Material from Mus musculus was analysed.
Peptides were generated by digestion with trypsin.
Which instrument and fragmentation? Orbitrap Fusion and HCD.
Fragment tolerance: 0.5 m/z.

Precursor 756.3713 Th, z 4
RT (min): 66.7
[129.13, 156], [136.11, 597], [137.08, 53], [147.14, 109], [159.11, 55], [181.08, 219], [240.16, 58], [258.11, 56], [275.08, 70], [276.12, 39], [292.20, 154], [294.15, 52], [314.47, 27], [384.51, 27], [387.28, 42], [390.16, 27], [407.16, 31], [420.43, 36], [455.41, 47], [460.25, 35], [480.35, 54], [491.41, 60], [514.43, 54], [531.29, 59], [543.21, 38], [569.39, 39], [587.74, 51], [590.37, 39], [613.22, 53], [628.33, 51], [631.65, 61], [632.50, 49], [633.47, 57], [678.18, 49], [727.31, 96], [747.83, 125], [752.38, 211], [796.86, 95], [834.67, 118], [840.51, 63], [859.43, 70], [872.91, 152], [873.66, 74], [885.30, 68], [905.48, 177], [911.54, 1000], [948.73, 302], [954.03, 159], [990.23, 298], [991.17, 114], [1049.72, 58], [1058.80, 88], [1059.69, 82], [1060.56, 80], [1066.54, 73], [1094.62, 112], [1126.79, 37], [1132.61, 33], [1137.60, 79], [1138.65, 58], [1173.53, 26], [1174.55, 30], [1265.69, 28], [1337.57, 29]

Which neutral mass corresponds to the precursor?
3021.456 Da, the result of (m/z minus 1.00728) times 4.

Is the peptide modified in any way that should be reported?
The answer is no.

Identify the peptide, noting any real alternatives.
1) YQDDNSLAHPNLFIEKAEAEEKWFK, probability 99%

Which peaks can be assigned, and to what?
y1	147.14
y2	294.15
y3	480.35
y8	1066.54
y9	1137.60
y9(2+)	569.39
y10	1265.69
y10(2+)	633.47
y16(2+)	990.23
y17(2+)	1058.80
y20(3+)	796.86
y21(3+)	834.67
y22(3+)	872.91
y23(3+)	911.54
y24(3+)	954.03
b2	292.20
b3	407.16
y1-H2O	129.13
b2-NH3	275.08
b3-NH3	390.16
y23-H2O(3+) or y23-NH3(3+)	905.48
imm. Y	136.11
imm. W	159.11
y9 13C	1138.65

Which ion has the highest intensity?
m/z 911.54 = y23(3+); the last 23 residues (DDNSLAHPNLFIEKAEAEEKWFK), charge 3+.